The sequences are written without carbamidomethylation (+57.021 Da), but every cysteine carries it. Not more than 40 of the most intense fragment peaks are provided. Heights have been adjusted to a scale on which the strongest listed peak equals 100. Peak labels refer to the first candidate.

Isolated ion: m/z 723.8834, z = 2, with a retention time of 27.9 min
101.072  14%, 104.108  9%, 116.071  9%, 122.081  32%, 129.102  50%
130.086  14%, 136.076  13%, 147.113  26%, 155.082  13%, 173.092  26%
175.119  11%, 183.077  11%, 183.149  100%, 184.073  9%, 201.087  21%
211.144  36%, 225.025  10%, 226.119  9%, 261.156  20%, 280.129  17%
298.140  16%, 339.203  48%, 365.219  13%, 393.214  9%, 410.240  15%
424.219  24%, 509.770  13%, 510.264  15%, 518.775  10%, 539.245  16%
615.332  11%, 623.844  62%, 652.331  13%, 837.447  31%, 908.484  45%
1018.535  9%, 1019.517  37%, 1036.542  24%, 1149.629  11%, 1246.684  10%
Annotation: y1 (147.113), y2 (261.156), y3 (424.219), y4 (539.245), y5 (652.331), y7 (837.447), y8 (908.484), y9 (1036.542), y9^2 (518.775), y10 (1149.629), y11 (1246.684), y11^2 (623.844), b2 (201.087), b3 (298.140), y1-H2O (129.102), y1-NH3 (130.086), y9-H2O (1018.535), y9-NH3 (1019.517), y9-H2O^2 (509.770), y9-NH3^2 (510.264), y11-NH3^2 (615.332), b2-H2O (183.077), b3-H2O (280.129), b4-H2O (393.214), a2 (173.092), PI-CO internal (183.149), PI internal (211.144), PIQ internal (339.203), APIQ internal (410.240), Imm-Q (101.072), Imm-Y (136.076)
Leading candidate: EAPIQAGKLDYNK
Estimated confidence: almost certain, 99%
Molecular formula: C64H103N17O21
Error: +0.6 ppm
Bonds covered: 10 of 12
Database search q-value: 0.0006
Taxon: Macrostomum lignano
Neutral mass: 1445.752 Da
Residues whose order the peaks leave open: E1-A2, G7-K8

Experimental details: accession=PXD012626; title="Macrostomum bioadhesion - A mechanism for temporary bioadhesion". Taxon: Macrostomum lignano. The peptides come from proteins digested with trypsin. Setup: Q Exactive, HCD.